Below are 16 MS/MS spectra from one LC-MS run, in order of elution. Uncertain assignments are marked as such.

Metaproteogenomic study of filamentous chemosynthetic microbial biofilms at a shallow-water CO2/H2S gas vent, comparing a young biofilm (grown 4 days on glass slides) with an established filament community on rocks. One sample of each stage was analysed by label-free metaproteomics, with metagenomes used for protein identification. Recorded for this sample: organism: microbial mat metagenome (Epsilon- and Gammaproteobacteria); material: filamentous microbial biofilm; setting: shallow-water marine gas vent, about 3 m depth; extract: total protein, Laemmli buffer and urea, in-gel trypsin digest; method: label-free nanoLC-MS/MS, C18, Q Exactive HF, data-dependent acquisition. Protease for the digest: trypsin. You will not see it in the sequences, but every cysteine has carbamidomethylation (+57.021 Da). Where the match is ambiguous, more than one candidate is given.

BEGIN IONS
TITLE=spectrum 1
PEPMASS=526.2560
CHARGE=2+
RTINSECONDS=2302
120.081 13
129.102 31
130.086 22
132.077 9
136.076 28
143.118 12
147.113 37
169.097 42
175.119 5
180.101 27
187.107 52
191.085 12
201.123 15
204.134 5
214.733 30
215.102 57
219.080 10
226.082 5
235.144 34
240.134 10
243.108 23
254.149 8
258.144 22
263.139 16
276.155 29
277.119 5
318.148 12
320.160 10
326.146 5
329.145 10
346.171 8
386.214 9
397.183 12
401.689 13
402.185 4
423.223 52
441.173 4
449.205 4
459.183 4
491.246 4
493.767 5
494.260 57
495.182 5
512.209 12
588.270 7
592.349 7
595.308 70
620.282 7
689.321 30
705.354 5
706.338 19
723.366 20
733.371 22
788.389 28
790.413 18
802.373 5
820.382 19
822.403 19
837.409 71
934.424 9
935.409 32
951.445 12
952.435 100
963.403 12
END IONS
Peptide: VDNQTAFEK - high, 99%
Fragment ions: Imm-F (120.08) | y1-H2O (129.10) | y1-NH3 (130.09) | y1 (147.11) | a2 (187.11) | b2 (215.10) | internal NQ (243.11) | y2-H2O (258.14) | y2 (276.16) | internal FE (277.12) | internal TAF (320.16) | b3 (329.15) | y3 (423.22) | internal TAFE (449.21) | internal DNQT (459.18) | y4 (494.26) | y5 (595.31) | y6-H2O (705.35) | y6-NH3 (706.34) | y6 (723.37) | y7-NH3 (820.38) | y7 (837.41) | y8-H2O (934.42) | y8-NH3 (935.41) | y8 (952.44)

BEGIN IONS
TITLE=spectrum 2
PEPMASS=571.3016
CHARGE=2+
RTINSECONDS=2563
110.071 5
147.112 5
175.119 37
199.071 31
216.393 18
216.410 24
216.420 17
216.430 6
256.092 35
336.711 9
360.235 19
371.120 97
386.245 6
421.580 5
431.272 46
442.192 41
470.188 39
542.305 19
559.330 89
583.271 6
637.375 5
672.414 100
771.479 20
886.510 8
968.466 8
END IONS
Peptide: TN(-17.03)GDVIQAGKR - medium, 75%; else something unlisted - very low, 25%
Fragment ions: y1 (175.12) | b2 (199.07) | b3 (256.09) | y6^2+ (336.71) | y3 (360.24) | b4 (371.12) | y7^2+ (386.25) | y4 (431.27) | a5 (442.19) | b5 (470.19) | y5-NH3 (542.31) | y5 (559.33) | b6 (583.27) | y6 (672.41) | y7 (771.48) | y8 (886.51)

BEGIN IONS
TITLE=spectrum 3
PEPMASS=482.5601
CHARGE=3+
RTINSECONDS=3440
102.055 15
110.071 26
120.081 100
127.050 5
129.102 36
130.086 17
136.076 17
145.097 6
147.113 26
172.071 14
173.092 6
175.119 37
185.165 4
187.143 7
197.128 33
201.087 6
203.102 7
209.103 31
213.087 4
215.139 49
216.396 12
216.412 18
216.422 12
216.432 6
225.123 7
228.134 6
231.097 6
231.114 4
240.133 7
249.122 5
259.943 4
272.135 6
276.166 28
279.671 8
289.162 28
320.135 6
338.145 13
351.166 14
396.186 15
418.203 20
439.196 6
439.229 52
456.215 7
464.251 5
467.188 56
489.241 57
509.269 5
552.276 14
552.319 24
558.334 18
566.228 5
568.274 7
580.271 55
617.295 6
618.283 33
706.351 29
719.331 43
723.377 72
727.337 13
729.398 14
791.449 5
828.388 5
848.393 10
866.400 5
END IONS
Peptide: unassigned

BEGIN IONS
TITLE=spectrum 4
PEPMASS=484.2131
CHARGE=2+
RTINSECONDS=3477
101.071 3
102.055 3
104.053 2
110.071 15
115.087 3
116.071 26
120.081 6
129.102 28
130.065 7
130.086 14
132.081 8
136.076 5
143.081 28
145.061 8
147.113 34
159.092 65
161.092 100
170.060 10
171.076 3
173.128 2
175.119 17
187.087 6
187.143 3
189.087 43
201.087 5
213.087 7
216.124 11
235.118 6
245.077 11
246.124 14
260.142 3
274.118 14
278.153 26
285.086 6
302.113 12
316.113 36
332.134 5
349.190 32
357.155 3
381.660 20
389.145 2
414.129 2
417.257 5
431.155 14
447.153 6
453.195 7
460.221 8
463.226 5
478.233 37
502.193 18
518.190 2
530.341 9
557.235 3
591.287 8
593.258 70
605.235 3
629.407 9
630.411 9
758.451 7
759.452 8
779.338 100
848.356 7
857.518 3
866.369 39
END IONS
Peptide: unidentified

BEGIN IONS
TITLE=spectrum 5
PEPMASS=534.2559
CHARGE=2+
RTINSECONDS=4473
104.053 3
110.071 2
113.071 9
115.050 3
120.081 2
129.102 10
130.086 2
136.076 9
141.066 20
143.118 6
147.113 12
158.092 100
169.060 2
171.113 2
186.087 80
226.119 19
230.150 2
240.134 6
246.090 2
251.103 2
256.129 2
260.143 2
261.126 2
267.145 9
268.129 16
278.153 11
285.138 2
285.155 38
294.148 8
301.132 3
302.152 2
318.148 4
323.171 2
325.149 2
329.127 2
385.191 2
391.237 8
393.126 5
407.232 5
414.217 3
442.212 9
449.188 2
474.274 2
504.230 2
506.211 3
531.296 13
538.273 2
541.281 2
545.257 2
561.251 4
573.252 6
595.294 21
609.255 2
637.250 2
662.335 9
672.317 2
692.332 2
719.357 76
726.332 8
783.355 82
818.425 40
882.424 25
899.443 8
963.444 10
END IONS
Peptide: NAVGMGM(+15.99)LMK - fairly high, 95%
Fragment ions: Imm-M (104.05) | y1-H2O (129.10) | y1-NH3 (130.09) | internal AV-CO (143.12) | y1 (147.11) | a2 (158.09) | b2-NH3 (169.06) | internal AV (171.11) | b2 (186.09) | internal GMG (246.09) | y2-H2O (260.14) | y2-NH3 (261.13) | b3-H2O (267.15) | b3-NH3 (268.13) | y2 (278.15) | b3 (285.16) | internal GM(+15.99)L (318.15) | b4-NH3 (325.15) | y3 (391.24) | internal GMGM(+15.99) (393.13) | internal MGM(+15.99)L (449.19) | y4-CH4SO (474.27) | y5-CH4SO (531.30) | y4 (538.27) | y5 (595.29) | y6-CH4SO (662.34) | y7-CH4SO (719.36) | y6 (726.33) | y7 (783.36) | y8-CH4SO (818.43) | y8 (882.42)

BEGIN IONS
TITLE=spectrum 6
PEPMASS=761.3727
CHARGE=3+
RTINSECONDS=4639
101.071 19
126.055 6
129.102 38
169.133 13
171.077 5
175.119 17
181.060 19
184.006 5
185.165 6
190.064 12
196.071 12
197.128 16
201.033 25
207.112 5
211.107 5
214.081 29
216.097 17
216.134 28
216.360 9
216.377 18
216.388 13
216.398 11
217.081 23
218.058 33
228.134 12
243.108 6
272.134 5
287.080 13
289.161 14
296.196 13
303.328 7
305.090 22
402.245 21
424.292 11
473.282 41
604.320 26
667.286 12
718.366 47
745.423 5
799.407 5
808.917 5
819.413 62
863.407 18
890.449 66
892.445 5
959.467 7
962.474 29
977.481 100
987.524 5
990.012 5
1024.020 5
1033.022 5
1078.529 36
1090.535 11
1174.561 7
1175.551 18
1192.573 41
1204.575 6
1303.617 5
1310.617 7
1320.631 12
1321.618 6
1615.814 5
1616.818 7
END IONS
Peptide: none found

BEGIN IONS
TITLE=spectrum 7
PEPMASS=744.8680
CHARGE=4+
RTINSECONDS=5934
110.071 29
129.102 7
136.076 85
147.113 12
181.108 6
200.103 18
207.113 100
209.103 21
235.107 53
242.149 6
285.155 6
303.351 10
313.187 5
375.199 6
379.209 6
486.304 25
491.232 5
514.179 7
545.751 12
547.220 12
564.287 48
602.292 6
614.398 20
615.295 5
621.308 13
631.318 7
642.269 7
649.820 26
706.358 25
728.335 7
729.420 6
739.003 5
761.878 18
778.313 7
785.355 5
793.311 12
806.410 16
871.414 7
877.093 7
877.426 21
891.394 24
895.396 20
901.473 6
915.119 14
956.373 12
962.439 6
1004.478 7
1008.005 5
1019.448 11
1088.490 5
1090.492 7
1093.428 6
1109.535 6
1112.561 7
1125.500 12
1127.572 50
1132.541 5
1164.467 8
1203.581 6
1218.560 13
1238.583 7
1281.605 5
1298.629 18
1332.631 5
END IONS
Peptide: no confident match

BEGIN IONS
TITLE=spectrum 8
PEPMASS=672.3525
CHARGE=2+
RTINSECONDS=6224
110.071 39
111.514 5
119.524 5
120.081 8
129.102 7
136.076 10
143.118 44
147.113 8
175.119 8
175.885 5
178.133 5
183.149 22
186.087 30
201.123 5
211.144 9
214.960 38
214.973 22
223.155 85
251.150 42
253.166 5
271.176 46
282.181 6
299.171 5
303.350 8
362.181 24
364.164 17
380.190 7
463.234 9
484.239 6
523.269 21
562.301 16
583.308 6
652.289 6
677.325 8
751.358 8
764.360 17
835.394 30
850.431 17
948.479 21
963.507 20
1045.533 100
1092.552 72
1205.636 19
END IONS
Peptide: HIEIVVSQMMR picked at isotope +1 - high, 99%
Fragment ions: Imm-H (110.07) | y1 (175.12) | a2 (223.16) | b2 (251.15) | b3-H2O (362.18) | b3 (380.19) | y5 (652.29) | y6 (751.36) | y7 (850.43) | y8 (963.51) | y9 (1092.55) | y10 (1205.64)

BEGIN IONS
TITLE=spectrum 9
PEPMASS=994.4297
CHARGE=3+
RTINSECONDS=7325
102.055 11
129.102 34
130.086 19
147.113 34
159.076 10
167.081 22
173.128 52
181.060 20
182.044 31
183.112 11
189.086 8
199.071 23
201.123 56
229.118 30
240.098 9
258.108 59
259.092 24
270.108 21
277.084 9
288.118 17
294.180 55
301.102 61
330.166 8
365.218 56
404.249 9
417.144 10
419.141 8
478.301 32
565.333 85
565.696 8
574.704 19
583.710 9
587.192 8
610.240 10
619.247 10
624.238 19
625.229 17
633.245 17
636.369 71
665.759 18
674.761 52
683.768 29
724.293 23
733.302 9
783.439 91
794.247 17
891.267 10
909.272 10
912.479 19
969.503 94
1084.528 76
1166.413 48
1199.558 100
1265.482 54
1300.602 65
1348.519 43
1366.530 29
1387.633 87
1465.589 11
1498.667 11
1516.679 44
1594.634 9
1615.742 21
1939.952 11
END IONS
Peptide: GTMMDDEEQEVTVESTDDGEFASLAFK - fairly high, 90%
Fragment ions: Imm-E (102.06) | y1-H2O (129.10) | y1-NH3 (130.09) | y1 (147.11) | b2 (159.08) | internal VT-CO (173.13) | y3^2+ (183.11) | internal ST (189.09) | internal VT (201.12) | internal EV (229.12) | internal EQ-H2O (240.10) | internal EQ (258.11) | internal EE (259.09) | y2 (294.18) | internal EVT (330.17) | y3 (365.22) | internal STDD (419.14) | y4 (478.30) | y5 (565.33) | y6 (636.37) | y7 (783.44) | y8 (912.48) | y9 (969.50) | y10 (1084.53) | y11 (1199.56) | y12 (1300.60) | y13 (1387.63) | b13 (1465.59) | y14-H2O (1498.67) | y14 (1516.68) | b14 (1594.63) | y15 (1615.74)

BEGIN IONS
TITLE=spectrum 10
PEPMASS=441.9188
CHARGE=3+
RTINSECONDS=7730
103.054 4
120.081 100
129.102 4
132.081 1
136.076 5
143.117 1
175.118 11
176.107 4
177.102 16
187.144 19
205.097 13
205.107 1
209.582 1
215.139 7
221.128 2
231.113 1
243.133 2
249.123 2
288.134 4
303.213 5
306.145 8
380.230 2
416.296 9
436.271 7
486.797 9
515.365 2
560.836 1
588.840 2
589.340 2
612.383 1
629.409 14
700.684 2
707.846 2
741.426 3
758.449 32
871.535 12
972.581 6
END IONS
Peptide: unassigned

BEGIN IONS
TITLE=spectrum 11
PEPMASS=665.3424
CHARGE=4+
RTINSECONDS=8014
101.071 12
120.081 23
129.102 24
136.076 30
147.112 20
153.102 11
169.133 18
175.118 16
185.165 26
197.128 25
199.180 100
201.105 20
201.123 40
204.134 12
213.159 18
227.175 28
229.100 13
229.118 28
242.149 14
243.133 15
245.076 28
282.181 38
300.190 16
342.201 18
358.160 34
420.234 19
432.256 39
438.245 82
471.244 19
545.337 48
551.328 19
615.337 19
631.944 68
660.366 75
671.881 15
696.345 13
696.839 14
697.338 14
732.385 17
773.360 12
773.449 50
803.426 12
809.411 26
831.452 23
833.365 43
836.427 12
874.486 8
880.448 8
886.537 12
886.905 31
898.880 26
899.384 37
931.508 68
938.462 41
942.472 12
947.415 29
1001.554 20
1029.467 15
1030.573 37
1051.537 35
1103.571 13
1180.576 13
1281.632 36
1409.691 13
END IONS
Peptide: VLASSHSRGDYGISMWHVEKVNGK picked at isotope +1 - low, 60%; else SLGISVDHLLLGTDADEEFSLEIGK - very low, 10%; else something unlisted - very low, 30%
More than one peptide fits the precursor and some of the fragments.
Fragment ions (top candidate): y1-H2O (129.10) | Imm-Y (136.08) | y1 (147.11) | a2 (185.17) | y2 (204.13) | b2 (213.16) | y5 (545.34) | y7 (773.45)

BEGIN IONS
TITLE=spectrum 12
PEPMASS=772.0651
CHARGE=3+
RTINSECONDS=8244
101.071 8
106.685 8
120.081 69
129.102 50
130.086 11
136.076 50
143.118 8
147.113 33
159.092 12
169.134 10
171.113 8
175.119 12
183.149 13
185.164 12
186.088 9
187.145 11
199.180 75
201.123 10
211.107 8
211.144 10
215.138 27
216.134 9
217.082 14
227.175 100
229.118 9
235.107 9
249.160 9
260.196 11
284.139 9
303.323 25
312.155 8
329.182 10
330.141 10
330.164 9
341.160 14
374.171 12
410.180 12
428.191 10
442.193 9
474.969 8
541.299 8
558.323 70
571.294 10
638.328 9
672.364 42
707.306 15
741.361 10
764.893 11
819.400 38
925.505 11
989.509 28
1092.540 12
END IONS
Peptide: ILMPWGSPIGSGQGLM(+15.99)NPSNLK picked at isotope +1 - fairly high, 90%
Fragment ions: Imm-Q (101.07) | y1-H2O (129.10) | y1-NH3 (130.09) | internal IG-CO (143.12) | y1 (147.11) | Imm-W (159.09) | internal IG (171.11) | internal PI-CO (183.15) | internal GQ (186.09) | a2 (199.18) | internal PI (211.14) | b2 (227.18) | y2 (260.20) | internal PW (284.14) | internal GSGQ (330.14) | internal PWG (341.16) | internal PWGS (428.19) | y5-NH3 (541.30) | y5 (558.32) | internal PWGSPI (638.33) | y6 (672.36) | y15^2+ (764.89) | y7 (819.40) | y9-CH4SO (925.51) | y9 (989.51)

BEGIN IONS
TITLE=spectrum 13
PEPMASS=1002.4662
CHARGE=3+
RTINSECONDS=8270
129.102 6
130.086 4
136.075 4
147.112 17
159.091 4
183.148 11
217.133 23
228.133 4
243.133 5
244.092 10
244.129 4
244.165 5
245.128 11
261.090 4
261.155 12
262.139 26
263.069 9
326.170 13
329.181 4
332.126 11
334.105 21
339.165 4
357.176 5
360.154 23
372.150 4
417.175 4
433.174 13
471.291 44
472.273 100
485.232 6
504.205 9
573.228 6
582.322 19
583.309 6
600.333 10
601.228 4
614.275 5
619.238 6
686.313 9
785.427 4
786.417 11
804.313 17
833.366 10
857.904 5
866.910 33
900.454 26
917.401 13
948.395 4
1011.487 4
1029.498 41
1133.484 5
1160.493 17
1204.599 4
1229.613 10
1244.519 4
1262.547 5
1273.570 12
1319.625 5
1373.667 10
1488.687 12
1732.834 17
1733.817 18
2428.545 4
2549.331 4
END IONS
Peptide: M(+15.99)DAVDAGQIEGGLPFDGSSIENWQPIN(+0.98)K - fairly high, 90%
Fragment ions: y1-H2O (129.10) | y1-NH3 (130.09) | y1 (147.11) | Imm-W (159.09) | internal PF-CO (217.13) | internal GGL (228.13) | internal IE (243.13) | internal EN (244.09) | y2-H2O (244.13) | internal PF (245.13) | y2 (262.14) | b2 (263.07) | internal PIN(+0.98) (326.17) | b3 (334.11) | internal IEN-H2O (339.17) | internal IEN (357.18) | internal PFD (360.15) | internal DAGQ (372.15) | internal PFDG (417.18) | b4 (433.17) | y4 (472.27) | internal PFDGS (504.21) | y5-NH3 (583.31) | y5 (600.33) | b6-H2O (601.23) | b6 (619.24) | y6 (786.42) | b8 (804.31) | y15-H2O^2+ (857.90) | y15^2+ (866.91) | y7 (900.45) | b9 (917.40) | y8-H2O (1011.49) | y8 (1029.50) | b12 (1160.49) | y10 (1229.61) | b13 (1273.57) | y12 (1373.67) | y13 (1488.69)

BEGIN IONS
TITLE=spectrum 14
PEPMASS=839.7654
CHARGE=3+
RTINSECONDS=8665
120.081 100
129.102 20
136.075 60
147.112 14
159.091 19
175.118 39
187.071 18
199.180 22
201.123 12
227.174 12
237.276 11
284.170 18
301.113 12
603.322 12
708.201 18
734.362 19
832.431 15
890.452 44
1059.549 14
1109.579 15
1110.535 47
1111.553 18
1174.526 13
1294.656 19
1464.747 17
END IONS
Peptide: not identified

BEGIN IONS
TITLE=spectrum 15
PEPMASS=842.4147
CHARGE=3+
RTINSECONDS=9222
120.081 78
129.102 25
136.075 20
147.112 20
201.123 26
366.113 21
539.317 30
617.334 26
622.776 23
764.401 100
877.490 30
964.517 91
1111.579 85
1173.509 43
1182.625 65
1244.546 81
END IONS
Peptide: TPGALVSMDN(+0.98)GEAVAFSIFNLQSR - fairly high, 90%
Fragment ions: Imm-F (120.08) | internal SI (201.12) | b6 (539.32) | y5 (617.33) | y6 (764.40) | y7 (877.49) | y8 (964.52) | y9 (1111.58) | b12 (1173.51) | y10 (1182.63) | b13 (1244.55)

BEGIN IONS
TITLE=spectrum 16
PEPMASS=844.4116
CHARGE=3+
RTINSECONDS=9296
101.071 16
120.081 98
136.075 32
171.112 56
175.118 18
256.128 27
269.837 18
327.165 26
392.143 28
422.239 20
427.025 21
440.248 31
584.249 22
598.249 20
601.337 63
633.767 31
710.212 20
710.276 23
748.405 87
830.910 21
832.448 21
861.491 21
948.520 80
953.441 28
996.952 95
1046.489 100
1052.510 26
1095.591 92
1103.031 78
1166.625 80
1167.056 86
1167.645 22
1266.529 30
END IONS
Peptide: TPGALVSMDDGEAVAFSIFNLQAR with a sodium ion in place of a proton (+21.982 Da) (unlocalised) - fairly high, 90%
Fragment ions: Imm-Q (101.07) | Imm-F (120.08) | a2 (171.11) | y1 (175.12) | b3 (256.13) | b4 (327.17) | b5-H2O (422.24) | b5 (440.25) | y5 (601.34) | y6 (748.41) | y7 (861.49) | y8 (948.52) | y17^2+ (953.44) | y18^2+ (996.95) | y19^2+ (1046.49) | y9 (1095.59) | y20^2+ (1103.03) | y10 (1166.63) | y22^2+ (1167.06) | b13 (1266.53)